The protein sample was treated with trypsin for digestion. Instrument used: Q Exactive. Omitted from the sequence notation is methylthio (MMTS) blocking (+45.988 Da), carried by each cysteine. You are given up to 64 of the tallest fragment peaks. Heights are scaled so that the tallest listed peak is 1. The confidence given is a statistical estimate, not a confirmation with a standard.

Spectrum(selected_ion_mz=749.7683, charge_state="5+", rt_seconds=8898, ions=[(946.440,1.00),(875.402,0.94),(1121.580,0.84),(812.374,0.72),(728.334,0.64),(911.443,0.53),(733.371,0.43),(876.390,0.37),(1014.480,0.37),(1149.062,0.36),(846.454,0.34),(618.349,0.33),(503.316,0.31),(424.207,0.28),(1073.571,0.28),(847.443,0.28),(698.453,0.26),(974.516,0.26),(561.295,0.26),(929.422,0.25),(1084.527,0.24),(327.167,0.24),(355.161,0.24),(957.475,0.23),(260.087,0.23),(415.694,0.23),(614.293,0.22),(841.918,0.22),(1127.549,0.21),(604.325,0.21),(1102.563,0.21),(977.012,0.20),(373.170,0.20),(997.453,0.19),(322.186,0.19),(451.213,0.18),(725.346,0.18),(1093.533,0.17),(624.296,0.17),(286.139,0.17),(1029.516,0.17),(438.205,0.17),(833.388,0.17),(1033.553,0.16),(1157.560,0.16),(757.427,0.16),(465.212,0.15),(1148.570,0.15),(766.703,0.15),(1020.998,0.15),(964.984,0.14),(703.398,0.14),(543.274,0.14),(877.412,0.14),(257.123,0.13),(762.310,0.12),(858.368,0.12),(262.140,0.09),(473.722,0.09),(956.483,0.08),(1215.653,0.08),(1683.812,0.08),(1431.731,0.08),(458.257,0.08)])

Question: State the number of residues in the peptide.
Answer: 32 amino acid residues.

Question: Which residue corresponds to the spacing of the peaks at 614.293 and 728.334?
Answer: The distance between the peaks is 114.041, which fits the residue mass of asparagine (N), 114.043.

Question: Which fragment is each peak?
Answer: y2 at 262.140 | y4 at 503.316 | y5 at 618.349 | y6 at 733.371 | y7 at 846.454 | y8 at 974.516 | y9 at 1102.563 | y10 at 1215.653 | y12 at 1431.731 | y14^2 at 841.918 | y16^2 at 964.984 | y17^2 at 1029.516 | y18^2 at 1093.533 | y25^3 at 957.475 | b3 at 322.186 | b5 at 614.293 | b6 at 728.334 | b7 at 875.402 | b7^2 at 438.205 | b8 at 946.440 | b8^2 at 473.722 | y9-17^2 at 543.274 | y16-17^2 at 956.483 | y17-17^2 at 1020.998 | y18-18^2 at 1084.527 | y19-18^2 at 1148.570 | y19-17^2 at 1149.062 | b7-17 at 858.368 | b8-17 at 929.422 | b8-17^2 at 465.212 | internal QQ at 257.123 | internal GDS at 260.087 | internal LGD at 286.139 | internal LGDS at 373.170

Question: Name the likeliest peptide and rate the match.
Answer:
* LAHYENFALGDSIQQEFVHNTDIQQLDDLKDK [firm, 99%]

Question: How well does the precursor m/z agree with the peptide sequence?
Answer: From the calculated m/z, 749.7686, an error of -0.4 ppm follows.

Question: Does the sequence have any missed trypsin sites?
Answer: 1, C-terminal to K30.

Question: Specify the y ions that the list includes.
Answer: y2, y4, y5, y6, y7, y8, y9, y10, y12, y14, y16, y17, y18 and y25.

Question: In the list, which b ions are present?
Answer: b3, b5, b6, b7 and b8.